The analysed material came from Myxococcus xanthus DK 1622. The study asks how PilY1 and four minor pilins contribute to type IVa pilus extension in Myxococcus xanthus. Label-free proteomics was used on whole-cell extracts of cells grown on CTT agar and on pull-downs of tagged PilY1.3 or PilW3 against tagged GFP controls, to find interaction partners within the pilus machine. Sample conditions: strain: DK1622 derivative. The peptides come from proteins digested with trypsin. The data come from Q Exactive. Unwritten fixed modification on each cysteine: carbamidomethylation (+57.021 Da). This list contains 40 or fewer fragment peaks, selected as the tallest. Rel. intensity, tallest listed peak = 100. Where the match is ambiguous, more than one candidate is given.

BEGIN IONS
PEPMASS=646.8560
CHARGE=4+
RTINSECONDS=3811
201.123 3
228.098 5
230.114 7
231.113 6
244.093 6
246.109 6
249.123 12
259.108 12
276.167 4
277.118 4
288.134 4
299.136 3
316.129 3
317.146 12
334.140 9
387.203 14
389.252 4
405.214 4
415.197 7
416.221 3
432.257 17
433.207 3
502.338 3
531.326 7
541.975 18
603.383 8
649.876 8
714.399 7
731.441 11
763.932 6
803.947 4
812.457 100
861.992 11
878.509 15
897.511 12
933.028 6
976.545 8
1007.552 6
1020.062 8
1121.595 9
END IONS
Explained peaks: y11++ (649.876), y12++ (714.399), y13++ (763.932), y14++ (812.457), y14+++ (541.975), y15++ (861.992), y16++ (897.511), y17++ (933.028), y18++ (976.545), y19++ (1020.062), b2 (277.118), b3 (334.140), b4 (433.207), y14-NH3++ (803.947), b2-H2O (259.108), b3-H2O (316.129), b4-H2O (415.197), a2 (249.123), a4 (405.214), internal LS (201.123), internal SSA-H2O (228.098), internal SAA (230.114), internal SSA (246.109), internal SSAA (317.146)
ID: EFGVLSSAAVPVEVRPGEHHLVVR (0.99)
Chemical formula: C116H186N34O33
Theoretical neutral mass: 2583.3922 Da
Precursor error: +1.1 ppm
Cleavages seen: 12 of 23
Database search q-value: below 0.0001
Protein: PEGA domain-containing protein (MXAN_5738, Q1D0E8)
Observed mass: 2583.395 Da
Order not shown by the fragments: E1-F2, V14-R24